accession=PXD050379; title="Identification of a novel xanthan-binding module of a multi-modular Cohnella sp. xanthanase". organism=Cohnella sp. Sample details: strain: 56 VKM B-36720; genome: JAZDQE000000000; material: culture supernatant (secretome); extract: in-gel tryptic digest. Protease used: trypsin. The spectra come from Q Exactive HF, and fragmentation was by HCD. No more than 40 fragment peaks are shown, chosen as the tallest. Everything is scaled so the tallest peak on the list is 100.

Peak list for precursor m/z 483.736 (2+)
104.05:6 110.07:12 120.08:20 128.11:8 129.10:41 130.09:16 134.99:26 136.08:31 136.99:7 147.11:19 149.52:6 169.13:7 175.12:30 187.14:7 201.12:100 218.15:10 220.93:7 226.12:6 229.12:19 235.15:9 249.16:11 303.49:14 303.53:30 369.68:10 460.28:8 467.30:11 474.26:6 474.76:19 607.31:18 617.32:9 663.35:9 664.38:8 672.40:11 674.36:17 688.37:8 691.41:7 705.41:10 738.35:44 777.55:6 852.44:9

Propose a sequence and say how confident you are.
DLMM[+15.9949]EIAK
Confidence: almost certain, 98%

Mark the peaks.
{"147.11": "y1", "218.15": "y2", "460.28": "y4", "607.31": "y5", "738.35": "y6", "369.68": "y6 2+", "229.12": "b2", "129.10": "y1-H2O", "130.09": "y1-NH3", "674.36": "y6-CH4SO", "201.12": "a2", "104.05": "M immonium"}

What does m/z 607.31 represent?
What appears at m/z 607.31 is y5, namely the last 5 residues (MEIAK), charge 1+.

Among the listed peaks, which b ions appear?
b2.

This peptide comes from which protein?
Probable DNA-directed RNA polymerase subunit delta (rpoE, A0A3D9HTT1, Cohnella phaseoli), residues 38 to 45 (not unique: other genes encoding it, 1).